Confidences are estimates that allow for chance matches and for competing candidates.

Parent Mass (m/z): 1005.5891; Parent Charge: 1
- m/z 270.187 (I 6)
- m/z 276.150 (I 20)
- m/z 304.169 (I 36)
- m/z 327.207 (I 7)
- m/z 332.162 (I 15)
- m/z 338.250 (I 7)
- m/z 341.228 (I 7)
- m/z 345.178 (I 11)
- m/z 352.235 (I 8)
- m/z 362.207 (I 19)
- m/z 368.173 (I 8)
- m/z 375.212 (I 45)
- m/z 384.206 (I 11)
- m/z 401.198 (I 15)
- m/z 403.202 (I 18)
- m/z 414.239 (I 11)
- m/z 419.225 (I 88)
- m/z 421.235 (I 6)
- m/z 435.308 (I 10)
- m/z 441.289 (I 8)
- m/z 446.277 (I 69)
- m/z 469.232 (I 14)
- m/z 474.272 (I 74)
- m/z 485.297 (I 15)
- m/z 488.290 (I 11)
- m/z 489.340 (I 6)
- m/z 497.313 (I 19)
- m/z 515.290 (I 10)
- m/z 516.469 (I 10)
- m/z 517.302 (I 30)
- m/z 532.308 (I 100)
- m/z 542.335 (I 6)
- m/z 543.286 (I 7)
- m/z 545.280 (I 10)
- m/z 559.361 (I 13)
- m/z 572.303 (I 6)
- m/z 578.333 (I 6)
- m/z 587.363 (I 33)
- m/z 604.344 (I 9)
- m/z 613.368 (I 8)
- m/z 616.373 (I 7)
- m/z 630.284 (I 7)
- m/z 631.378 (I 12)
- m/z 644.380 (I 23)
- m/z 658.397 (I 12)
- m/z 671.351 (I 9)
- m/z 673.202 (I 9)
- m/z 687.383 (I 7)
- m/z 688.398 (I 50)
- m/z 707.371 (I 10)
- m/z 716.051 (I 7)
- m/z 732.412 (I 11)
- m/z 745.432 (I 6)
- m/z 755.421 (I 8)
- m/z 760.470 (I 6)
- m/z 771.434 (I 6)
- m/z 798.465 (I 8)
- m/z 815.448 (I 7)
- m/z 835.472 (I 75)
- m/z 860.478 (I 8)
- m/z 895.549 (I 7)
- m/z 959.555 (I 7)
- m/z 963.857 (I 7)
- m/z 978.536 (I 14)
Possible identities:
#1 AVFGVIGSQK [0.99]
Mods: none
Chemical formula: C46H76N12O13
Monoisotopic mass: 1004.5655 Da
Mass error: +16.3 ppm
Share of listed intensity explained: 59%
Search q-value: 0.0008
Taxon: Homo sapiens
Neutral mass: 1004.582 Da
Order not shown by the fragments: A1-V2, S8-K10
Identified fragments:
y3 +SQK	362.21
y4 +G	419.23
y5 +I	532.31
y6 +V	631.38
y7 +G	688.40
y8 +F	835.47
b4	375.21
b5 +V	474.27
b6 +I	587.36
b7 +G	644.38
y5-17	515.29
y6-18	613.37
a5	446.28
a6	559.36
GVI internal	270.19
VFG internal	304.17
GVIG internal	327.21

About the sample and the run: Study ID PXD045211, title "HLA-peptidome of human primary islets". Species of origin: Homo sapiens. Sample conditions: material: pancreatic islets; clinical group: non-diabetic donor; treatment: none (untreated); extract: HLA class I-bound peptides (W6/32 immunoprecipitation). The peptides went into the measurement without being digested by a protease. MS/MS acquired on timsTOF SCP.